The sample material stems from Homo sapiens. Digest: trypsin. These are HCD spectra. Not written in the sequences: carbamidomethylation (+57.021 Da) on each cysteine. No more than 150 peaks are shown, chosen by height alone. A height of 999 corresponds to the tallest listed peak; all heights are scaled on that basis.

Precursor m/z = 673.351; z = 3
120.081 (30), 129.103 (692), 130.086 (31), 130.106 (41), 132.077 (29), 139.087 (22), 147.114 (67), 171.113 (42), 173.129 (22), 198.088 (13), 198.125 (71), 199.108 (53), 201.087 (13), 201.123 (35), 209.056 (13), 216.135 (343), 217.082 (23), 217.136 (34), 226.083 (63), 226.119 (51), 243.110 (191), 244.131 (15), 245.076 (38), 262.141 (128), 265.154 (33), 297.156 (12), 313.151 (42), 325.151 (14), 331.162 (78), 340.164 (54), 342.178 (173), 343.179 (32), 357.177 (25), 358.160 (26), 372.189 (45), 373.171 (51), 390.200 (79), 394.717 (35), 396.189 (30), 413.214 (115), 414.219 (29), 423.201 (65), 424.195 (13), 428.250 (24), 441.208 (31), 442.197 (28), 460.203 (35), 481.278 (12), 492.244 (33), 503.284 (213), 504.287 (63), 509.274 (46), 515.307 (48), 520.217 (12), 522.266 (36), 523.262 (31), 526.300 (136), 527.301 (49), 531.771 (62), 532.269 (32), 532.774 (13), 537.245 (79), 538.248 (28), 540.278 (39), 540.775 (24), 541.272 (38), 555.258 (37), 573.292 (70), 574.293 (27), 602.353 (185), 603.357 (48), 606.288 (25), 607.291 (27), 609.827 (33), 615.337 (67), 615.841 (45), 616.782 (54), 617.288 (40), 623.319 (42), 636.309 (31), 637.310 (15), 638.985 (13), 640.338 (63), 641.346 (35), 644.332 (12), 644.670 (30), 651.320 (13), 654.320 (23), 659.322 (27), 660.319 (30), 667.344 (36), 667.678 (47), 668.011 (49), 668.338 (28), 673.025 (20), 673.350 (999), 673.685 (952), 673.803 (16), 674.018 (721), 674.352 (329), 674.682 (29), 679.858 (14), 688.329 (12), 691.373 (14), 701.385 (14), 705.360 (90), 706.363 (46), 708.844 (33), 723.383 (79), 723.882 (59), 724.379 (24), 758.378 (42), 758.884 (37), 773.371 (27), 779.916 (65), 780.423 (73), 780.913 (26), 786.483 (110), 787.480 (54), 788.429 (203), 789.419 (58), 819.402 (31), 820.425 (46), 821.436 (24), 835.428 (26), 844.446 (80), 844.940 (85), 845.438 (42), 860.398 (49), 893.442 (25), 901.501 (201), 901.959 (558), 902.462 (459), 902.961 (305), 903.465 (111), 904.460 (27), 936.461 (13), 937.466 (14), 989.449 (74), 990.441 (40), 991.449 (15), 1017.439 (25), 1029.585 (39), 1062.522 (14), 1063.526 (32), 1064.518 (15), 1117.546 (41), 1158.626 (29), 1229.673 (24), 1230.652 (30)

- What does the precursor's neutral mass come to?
  By the relation M = (m/z − 1.00728) × 3, M is 2017.031 Da.

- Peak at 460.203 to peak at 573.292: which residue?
  The peaks are 113.089 apart, matching leucine or isoleucine (L/I) with residue mass 113.084.

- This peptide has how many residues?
  Residues: 18.

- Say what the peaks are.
  y1-H2O (129.10); y1-NH3 (130.09); y1-H2O 13C (130.11); y1 (147.11); internal-AV (171.11); internal-LS-CO (173.13); b2-H2O (198.13); b2-NH3 (199.11); internal-Q[Deamidated]A (201.09); internal-LS (201.12); b2 (216.14); internal-SQ[Deamidated] (217.08); b2 13C (217.14); y2-H2O (244.13); internal-DE (245.08); y2 (262.14); b3-H2O (313.15); b3 (331.16); internal-LQD (357.18); internal-DEL (358.16); y3-H2O (372.19); y3-NH3 (373.17); y3 (390.20); internal-KDLA (428.25); b4-H2O (442.20); b4 (460.20); y4 (503.28); y4 13C (504.29); y9 2+ (515.31); b5 (573.29); b5 13C (574.29); y5 (602.35); y5 13C (603.36); y11 2+ (615.34); y11 2+ 13C (615.84); b11 2+ (616.78); b11 2+ 13C (617.29); b6 (660.32); precursor-H2O 3+ (667.34); precursor-H2O 3+ 13C (667.68); precursor-H2O 3+ 13C2 (668.01); precursor 3+ (673.35); precursor 3+ 13C (673.69); precursor 3+ 13C2 (674.02); precursor 3+ 13C3 (674.35); y12 2+ (679.86); b13 2+ (708.84); y13 2+ (723.38); y13 2+ 13C (723.88); y13 2+ 13C2 (724.38); b14 2+ (758.38); b14 2+ 13C (758.88); y14 2+ (779.92); y14 2+ 13C (780.42); y7 (786.48); y7 13C (787.48); y15-H2O 2+ (835.43); y15 2+ (844.45); b8 (860.40); y16-NH3 2+ (893.44); y8 (901.50); y16 2+ (901.96); y16 2+ 13C (902.46); y16 2+ 13C2 (902.96); y16 2+ 13C3 (903.47); b17 2+ (936.46); b9 (989.45); y9 (1029.59); b10 (1117.55); y10 (1158.63); y11 (1229.67)

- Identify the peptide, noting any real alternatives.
  SKDELSQ[Deamidated]AEKDLAVLQDK
Probability: 99%

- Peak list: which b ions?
  b2, b3, b4, b5, b6, b8, b9, b10, b11, b13, b14 and b17.

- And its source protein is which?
  Disabled homolog 2-interacting protein (DAB2IP, Q5VWQ8), residues 1031 to 1048.

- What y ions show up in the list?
  y1, y2, y3, y4, y5, y7, y8, y9, y10, y11, y12, y13, y14, y15 and y16.

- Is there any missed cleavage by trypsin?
  Cleavage did not occur after K2 and K10; the total is 2.